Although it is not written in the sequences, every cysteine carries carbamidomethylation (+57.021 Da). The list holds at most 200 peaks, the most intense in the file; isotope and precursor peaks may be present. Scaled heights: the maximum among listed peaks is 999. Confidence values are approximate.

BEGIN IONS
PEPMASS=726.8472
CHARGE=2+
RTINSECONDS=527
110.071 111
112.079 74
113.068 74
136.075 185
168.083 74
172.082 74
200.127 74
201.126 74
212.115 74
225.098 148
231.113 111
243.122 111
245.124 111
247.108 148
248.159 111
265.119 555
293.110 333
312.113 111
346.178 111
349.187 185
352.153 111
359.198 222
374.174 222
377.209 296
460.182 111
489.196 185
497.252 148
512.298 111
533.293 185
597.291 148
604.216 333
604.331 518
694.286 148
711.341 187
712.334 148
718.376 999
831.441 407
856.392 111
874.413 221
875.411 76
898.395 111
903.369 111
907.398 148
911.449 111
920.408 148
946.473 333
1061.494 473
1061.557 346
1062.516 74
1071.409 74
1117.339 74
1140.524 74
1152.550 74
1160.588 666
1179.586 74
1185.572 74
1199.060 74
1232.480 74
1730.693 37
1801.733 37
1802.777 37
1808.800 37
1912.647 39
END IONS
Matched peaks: 136.075 [immonium Y]; 248.159 [y2]; 265.119 [a2]; 293.110 [b2]; 359.198 [y3-H2O]; 374.174 [b3-H2O]; 377.209 [y3]; 489.196 [b4-H2O]; 533.293 [y5]; 604.216 [b5-H2O]; 604.331 [y6]; 718.376 [y7]; 831.441 [y8]; 903.369 [b8-NH3]; 920.408 [b8]; 946.473 [y9]; 1061.494 [y10]; 1160.588 [y11]
Candidate: EYVDDINAGVETK (confidence 99%)
Mass error: +1.3 ppm
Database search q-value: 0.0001
Precursor neutral mass: 1451.680 Da
Stretches of unproven order: E1-Y2, G9-V10, T12-K13

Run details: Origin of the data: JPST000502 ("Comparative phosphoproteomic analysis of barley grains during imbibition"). The sample: organism: Hordeum vulgare; strain: Golden Promise; material: embryo; extract: phosphopeptide enrichment (HAMMOC, titania). The peptides result from digestion with trypsin. Mass spectrometer: TripleTOF 5600.